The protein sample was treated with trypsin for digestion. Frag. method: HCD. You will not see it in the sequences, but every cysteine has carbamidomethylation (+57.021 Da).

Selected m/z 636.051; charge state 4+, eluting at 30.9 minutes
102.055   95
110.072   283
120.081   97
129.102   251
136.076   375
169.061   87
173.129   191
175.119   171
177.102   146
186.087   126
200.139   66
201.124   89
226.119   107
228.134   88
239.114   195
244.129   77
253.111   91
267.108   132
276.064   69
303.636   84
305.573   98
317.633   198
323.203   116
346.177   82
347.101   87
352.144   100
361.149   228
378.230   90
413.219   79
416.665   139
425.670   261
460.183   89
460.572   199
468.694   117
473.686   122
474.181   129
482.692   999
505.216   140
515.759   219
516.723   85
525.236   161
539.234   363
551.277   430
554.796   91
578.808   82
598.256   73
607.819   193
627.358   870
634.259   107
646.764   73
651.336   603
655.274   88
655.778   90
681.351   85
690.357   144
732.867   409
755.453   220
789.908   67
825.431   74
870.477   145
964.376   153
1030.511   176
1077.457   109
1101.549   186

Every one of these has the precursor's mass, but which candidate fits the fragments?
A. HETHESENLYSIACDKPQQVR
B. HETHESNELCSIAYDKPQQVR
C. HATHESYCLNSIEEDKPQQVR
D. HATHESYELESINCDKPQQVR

A
Ion types: b and y; matched: 23 for A, 16 for B, 5 for C and 7 for D.

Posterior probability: 99%
Ions assigned: imm(E) (102.055) | imm(H) (110.072) | imm(Y) (136.076) | int(SI-CO) (173.129) | y(1) (175.119) | int(NL-CO) (200.139) | int(SI) (201.124) | int(PQ) (226.119) | int(NL) (228.134) | a(2) (239.114) | int(DK) (244.129) | b(4)(2+) (253.111) | b(2) (267.108) | int(CD) (276.064) | b(5)(2+) (317.633) | int(ACD) (347.101) | b(6)-H2O(2+) (352.144) | b(6)(2+) (361.149) | y(6)(2+) (378.230) | b(7)-H2O(2+) (416.665) | b(7)(2+) (425.670) | int(IACD) (460.183) | b(8)-H2O(2+) (473.686) | b(8)-NH3(2+) (474.181) | b(8)(2+) (482.692) | b(4) (505.216) | y(8)(2+) (515.759) | b(9)(2+) (539.234) | y(9)(2+) (551.277) | y(10)(2+) (607.819) | y(5) (627.358) | b(5) (634.259) | y(11)(2+) (651.336) | b(11)-H2O(2+) (655.274) | b(11)-H2O(2+) iso1 (655.778) | y(12)(2+) (732.867) | y(6) (755.453) | y(7) (870.477) | b(8) (964.376) | y(8) (1030.511) | b(9) (1077.457) | y(9) (1101.549)